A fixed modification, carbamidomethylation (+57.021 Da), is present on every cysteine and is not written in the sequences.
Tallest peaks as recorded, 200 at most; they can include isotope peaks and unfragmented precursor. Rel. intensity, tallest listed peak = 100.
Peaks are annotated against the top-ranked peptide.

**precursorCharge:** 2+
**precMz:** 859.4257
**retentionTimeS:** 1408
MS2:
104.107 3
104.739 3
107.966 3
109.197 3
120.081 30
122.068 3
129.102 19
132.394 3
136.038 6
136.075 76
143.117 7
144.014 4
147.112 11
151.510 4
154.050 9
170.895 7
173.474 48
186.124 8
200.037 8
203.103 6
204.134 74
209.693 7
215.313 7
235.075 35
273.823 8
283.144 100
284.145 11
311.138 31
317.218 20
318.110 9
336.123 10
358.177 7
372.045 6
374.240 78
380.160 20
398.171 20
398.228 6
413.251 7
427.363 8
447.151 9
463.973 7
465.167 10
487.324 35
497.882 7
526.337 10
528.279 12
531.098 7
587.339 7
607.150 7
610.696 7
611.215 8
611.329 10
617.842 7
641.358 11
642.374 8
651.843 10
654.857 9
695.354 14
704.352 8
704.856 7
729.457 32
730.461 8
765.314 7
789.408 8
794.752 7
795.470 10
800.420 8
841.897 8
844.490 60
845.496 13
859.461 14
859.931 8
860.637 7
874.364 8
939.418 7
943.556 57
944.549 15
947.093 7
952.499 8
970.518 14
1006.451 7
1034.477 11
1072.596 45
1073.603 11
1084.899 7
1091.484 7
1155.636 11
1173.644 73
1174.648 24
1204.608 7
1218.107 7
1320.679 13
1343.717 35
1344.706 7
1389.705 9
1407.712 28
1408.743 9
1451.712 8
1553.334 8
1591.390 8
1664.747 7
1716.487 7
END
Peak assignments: y1 (147.112), y2 (204.134), y3 (317.218), y4 (374.240), y5 (487.324), y6 (729.457), y7 (844.490), y8 (943.556), y9 (1072.596), y10 (1173.644), y11 (1320.679), y12 (1407.712), b2 (311.138), b3 (398.171), b7 (874.364), y1-H2O (129.102), y2-H2O (186.124), y10-H2O (1155.636), y11-H2O++ (651.843), y12-CH4SO (1343.717), y12-H2O (1389.705), y12-H2O++ (695.354), b3-H2O (380.160), a2 (283.144), internal-SM[Oxidation] (235.075), internal-SM[Oxidation]T-H2O (318.110), internal-SM[Oxidation]T (336.123), internal-K[GG]LG (413.251), internal-SM[Oxidation]TE (465.167), internal-K[GG]LGI (526.337), internal-DK[GG]LG (528.279), imm(F) (120.081), imm(Y) (136.075), a2 isotope (284.145), y6 isotope (730.461), y7 isotope (845.496), y9 isotope (1073.603), y10 isotope (1174.648)
Top candidate: YFSM[Oxidation]TEVDK[GG]LGIGK - confident
Molecular formula: C76H120N18O25S; Calculated monoisotopic mass: 1716.8393 Da; Error: -1.4 ppm; Share of listed intensity explained: 68%; Bond coverage: 12 of 13; Taxon: Mus musculus; Precursor neutral mass: 1716.837 Da; Residues whose order the peaks leave open: Y1-F2

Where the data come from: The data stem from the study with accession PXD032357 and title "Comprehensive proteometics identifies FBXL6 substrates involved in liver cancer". The sample originates from Mus musculus. Experimental condition: material: liver tissue; health: normal tissue. For digestion, trypsin was used. Note that the data were acquired on Orbitrap Fusion with HCD fragmentation.